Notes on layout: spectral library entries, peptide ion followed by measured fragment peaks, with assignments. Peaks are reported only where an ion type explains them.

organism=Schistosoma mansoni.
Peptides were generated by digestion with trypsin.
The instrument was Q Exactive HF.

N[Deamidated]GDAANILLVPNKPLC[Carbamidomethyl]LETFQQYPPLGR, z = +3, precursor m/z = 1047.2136
227.175 2 int. IL
228.134 2 int. NI
232.140 5 y2
257.124 2 int. QQ
288.083 5 b3
340.198 13 int. PNK
341.109 3 b4-H2O
359.119 3 b4
430.157 2 b5
442.278 5 y4
526.190 2 b6-H2O
527.172 12 b6-NH3
539.329 59 y5
544.199 2 b6
629.288 2 a7
640.256 14 b7-NH3
657.283 11 b7
702.393 17 y6
753.342 7 b8-NH3
770.366 4 b8
830.455 8 y7
866.430 2 b9-NH3
883.447 5 b9
941.489 3 y8-NH3
958.506 13 y8
1105.582 5 y9
1206.617 14 y10
1335.668 18 y11
1448.748 4 y12
1591.775 3 y13-NH3
1608.774 11 y13
1721.864 5 y14
1818.914 100 y15
2158.097 15 y18
Estimated confidence: probable, 90%

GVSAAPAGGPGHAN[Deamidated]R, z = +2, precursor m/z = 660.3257
110.072 1 Imm-H
129.102 15 a2
157.097 4 b2
169.096 3 int. AP
175.119 4 y1
195.087 4 int. GH
226.118 5 b3-H2O
244.129 4 b3
269.124 3 int. GGPG
297.154 13 b4-H2O
315.166 3 b4
467.729 3 y10 2+
652.316 4 y6
766.360 9 y8
837.399 13 y9
934.448 100 y10
1005.495 4 y11
1076.532 5 y12
1163.556 4 y13
Estimated confidence: probable, 85%